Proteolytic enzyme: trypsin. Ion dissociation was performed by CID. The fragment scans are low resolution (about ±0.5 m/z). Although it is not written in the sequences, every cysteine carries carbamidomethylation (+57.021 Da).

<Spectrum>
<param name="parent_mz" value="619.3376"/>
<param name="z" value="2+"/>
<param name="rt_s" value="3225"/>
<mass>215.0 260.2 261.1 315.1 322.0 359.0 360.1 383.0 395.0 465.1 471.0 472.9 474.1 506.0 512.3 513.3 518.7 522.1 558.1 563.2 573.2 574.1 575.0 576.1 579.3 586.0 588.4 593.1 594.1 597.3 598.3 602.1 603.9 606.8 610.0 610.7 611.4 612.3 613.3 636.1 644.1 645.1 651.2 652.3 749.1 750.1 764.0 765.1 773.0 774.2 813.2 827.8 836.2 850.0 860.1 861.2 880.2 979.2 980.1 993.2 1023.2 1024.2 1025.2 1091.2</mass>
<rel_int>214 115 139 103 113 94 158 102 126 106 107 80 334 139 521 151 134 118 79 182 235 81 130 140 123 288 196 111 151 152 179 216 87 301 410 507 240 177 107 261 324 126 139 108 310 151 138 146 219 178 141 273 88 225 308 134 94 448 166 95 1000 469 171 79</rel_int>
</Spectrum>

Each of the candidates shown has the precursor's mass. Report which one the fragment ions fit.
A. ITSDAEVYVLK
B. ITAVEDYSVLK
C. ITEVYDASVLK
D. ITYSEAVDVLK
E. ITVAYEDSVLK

D fits best. Matched b and y ions by option: 9 for A, 7 for B, 7 for C, 15 for D and 7 for E.

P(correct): 0.99
Fragment assignments: 215.0 b2 | 260.2 y2 | 359.0 y3 | 360.1 b3-H2O | 465.1 b4 | 474.1 y4 | 512.3 y9 2+ | 573.2 y5 | 574.1 y5 isotope | 594.1 b5 | 610.0 prec-H2O 2+ | 644.1 y6 | 645.1 y6 isotope | 764.0 b7 | 773.0 y7 | 860.1 y8 | 1023.2 y9 | 1024.2 y9 isotope | 1091.2 b10